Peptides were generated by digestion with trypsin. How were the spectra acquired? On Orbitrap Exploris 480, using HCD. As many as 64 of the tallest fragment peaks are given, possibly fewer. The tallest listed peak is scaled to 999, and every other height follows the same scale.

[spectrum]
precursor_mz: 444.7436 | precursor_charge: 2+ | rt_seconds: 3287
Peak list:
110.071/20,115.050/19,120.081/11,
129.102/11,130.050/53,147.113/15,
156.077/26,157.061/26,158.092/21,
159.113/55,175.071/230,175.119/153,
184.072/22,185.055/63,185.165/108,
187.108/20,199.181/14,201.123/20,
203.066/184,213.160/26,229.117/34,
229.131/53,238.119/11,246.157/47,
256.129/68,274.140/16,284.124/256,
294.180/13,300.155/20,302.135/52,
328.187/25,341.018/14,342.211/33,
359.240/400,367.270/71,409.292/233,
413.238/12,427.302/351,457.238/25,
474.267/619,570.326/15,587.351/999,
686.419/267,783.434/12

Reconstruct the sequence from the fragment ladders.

Since the precursor at m/z 444.7436 has charge 2+, its neutral mass is 887.473 Da.

The y ions, taken from the C-terminus, build up from water plus a proton (19.018):
y1 175.119: +156.101 = R
y2 246.157: +71.038 = A
y3 359.240: +113.083 = L/I
y4 474.267: +115.027 = D
y5 587.351: +113.084 = L/I
y6 686.419: +99.068 = V
The gap from the last y ion to the whole peptide (MH+) is 202.06, which corresponds to a mass that would fit A + M, or D + S

The b ladder begins at 1.007 (a proton) and is read from the N-terminus:
b2 203.066: +202.059 = a mass that would fit A + M, or D + S
b3 302.135: +99.069 = V

From these steps alone: (202.059 Da)VLDLAR. Read L as L or I.

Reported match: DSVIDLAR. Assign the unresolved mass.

- DS: calculated 202.059, observed 202.059
Whole peptide: calculated 887.471 Da, measured 887.473.

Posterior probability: 0.99
Fragment assignments: y(1)-NH3 at 158.092, internal SV-CO at 159.113, a(2) at 175.071, y(1) at 175.119, b(2)-H2O at 185.055, internal VI-CO at 185.165, internal SV at 187.108, internal ID-CO at 201.123, b(2) at 203.066, internal VI at 213.160, internal ID at 229.117, y(2)-NH3 at 229.131, y(2) at 246.157, a(3) at 274.140, b(3)-H2O at 284.124, y(5)++ at 294.180, internal DLA at 300.155, b(3) at 302.135, internal VID at 328.187, y(3)-NH3 at 342.211, y(3) at 359.240, internal IDLA at 413.238, y(4)-NH3 at 457.238, y(4) at 474.267, y(5)-NH3 at 570.326, y(5) at 587.351, y(6) at 686.419